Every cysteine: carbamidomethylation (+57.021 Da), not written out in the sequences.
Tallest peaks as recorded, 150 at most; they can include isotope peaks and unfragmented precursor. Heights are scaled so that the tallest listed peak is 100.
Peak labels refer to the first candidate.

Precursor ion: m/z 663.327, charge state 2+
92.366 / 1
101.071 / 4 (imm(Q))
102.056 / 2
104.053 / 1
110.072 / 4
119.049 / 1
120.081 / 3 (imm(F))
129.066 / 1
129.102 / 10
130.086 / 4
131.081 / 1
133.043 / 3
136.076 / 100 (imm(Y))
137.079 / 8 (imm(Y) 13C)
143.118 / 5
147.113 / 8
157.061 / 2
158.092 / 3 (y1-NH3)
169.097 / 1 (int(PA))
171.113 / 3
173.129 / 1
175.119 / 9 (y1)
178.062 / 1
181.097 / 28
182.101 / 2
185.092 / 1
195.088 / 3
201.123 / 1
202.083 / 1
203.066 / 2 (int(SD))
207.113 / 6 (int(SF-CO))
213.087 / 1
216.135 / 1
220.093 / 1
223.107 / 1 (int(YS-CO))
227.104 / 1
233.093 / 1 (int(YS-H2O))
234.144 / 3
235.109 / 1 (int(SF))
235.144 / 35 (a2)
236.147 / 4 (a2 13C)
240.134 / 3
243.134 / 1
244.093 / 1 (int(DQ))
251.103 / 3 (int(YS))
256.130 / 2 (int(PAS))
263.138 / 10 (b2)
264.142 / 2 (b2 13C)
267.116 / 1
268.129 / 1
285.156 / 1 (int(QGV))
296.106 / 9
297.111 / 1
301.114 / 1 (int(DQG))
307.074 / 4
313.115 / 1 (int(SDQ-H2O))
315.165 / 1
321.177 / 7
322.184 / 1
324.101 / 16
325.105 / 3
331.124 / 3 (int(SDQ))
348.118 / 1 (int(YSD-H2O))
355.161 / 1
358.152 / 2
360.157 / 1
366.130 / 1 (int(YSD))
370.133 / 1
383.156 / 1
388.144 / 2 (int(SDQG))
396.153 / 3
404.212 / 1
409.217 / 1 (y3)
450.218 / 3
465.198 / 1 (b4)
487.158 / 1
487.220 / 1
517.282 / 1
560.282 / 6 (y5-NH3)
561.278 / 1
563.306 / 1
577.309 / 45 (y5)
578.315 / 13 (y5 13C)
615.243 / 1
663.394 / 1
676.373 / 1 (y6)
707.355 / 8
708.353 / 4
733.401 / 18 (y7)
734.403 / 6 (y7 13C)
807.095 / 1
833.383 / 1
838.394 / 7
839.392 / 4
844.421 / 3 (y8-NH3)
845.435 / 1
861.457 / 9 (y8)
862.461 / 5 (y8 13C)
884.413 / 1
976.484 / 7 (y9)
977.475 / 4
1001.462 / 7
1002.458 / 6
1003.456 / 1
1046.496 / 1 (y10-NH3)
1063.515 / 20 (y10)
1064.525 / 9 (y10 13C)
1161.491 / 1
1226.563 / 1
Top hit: VYSDQGVPASFR 0.99
PTMs: none
Molecular formula: C59H88N16O19
Monoisotopic mass: 1324.6412 Da
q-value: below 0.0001
From protein: CBM20 domain-containing protein (GLYMA_10G298000, A0A0R0I7Q2)
Location: 857-868
Stretches of unproven order: V1-Y2, P8-A9, S10-F11

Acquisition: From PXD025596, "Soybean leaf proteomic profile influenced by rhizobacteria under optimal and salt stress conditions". Species sampled: Glycine max. The sample: material: leaf; setting: growth chamber, vermiculite; time: 28 days after planting. Enzyme used for proteolysis: trypsin. Instrument of acquisition: Q Exactive HF.